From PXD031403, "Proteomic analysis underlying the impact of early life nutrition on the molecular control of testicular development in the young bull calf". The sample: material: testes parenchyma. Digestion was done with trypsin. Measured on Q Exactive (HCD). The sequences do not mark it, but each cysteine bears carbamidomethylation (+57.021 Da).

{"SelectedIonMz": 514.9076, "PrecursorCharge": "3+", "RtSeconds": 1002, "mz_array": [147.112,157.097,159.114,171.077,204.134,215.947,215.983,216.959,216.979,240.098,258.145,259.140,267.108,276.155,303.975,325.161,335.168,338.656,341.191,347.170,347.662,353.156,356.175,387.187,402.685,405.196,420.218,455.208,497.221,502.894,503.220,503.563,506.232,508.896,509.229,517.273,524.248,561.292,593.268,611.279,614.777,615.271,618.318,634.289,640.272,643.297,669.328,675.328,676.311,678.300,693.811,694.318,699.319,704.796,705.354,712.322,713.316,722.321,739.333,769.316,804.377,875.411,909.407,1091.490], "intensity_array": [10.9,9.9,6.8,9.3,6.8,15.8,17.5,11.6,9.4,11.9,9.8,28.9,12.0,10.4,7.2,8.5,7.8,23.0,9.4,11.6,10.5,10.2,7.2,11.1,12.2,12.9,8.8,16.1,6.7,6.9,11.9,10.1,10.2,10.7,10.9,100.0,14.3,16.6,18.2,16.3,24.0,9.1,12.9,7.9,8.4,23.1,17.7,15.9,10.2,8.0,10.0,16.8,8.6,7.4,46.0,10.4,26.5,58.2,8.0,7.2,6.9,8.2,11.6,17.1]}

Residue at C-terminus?
The residue is lysine (K).

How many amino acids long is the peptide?
Length: 15 residues.

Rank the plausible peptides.
1. VGSAHSEAENGVEEK [0.99]

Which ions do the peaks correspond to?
{"722.321": "y14²⁺", "713.316": "y14-H2O²⁺", "614.777": "y11²⁺", "1091.490": "y10", "694.318": "y13²⁺ 13C", "561.292": "y5", "675.328": "y6", "405.196": "y3", "402.685": "y7²⁺", "387.187": "y3-H2O", "147.112": "y1", "509.229": "precursor-NH3³⁺", "508.896": "precursor-H2O³⁺", "276.155": "y2", "353.156": "int(GSAH)", "693.811": "y13²⁺", "157.097": "b2", "258.145": "y2-H2O", "875.411": "y8", "739.333": "b8", "634.289": "b13²⁺", "804.377": "y7"}
Looks chimeric with: HEVSASTQSTPASSR [z=3] - b2 267.108, y4 420.218, y5 517.273, b5 524.248, b6 611.279, y6 618.318, y7 705.354, b7 712.322